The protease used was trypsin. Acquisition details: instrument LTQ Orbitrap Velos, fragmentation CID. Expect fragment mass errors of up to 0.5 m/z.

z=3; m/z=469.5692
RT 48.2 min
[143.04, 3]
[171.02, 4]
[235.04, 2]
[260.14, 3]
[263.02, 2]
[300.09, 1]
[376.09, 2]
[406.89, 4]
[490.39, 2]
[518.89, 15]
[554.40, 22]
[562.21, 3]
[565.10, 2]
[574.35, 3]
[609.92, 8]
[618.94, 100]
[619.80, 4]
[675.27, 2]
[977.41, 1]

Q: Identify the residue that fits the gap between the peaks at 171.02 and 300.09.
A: The gap equals 129.07 and corresponds to glutamate (E), which has a residue mass of 129.04.

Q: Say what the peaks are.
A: 260.14 (y2 +IK), 518.89 (y9^2), 554.40 (y10^2 +A), 618.94 (y11^2 +E), 675.27 (y12^2 +I), 171.02 (b2 +GI), 300.09 (b3 +E), 574.35 (b11^2), 609.92 (y11-H2O^2), 143.04 (a2)

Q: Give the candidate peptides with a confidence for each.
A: GIEAGGFEDRDIK - confident, 99%